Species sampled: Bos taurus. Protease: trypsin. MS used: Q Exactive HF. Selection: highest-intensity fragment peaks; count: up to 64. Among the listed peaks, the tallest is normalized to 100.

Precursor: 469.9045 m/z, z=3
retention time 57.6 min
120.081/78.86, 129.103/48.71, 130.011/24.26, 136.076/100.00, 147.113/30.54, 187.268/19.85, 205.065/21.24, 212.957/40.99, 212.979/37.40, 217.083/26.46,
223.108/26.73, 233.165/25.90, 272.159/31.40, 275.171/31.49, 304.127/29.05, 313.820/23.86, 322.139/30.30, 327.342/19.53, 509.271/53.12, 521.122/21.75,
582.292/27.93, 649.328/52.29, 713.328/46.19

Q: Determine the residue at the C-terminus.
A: Lysine, written K.

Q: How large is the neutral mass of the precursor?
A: Evaluating 3 × (m/z − 1.00728) gives 1406.692 Da.

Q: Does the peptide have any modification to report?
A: Yes, the peptide has oxidation on M8.

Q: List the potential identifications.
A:
* YSALFLGM[+15.9949]AYGAK (prob. 99%)

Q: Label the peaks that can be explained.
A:
147.11 → y1
275.17 → y3
509.27 → y5
713.33 → y7
322.14 → b3
582.29 → b5
129.10 → y1-H2O
649.33 → y7-CH4SO
304.13 → b3-H2O
223.11 → a2
205.07 → internal GM[+15.9949]
272.16 → internal SAL
120.08 → F immonium
136.08 → Y immonium

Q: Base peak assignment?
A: The peak at m/z 136.076 comes from Y immonium, that is, the immonium ion of tyrosine.

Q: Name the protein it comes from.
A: ATP synthase F(0) complex subunit e, mitochondrial (ATP5ME, Q00361), residues 16 to 28 (other genes whose proteins hold it: 1).

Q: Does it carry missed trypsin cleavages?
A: None present.

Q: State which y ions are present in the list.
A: y1, y3, y5 and y7.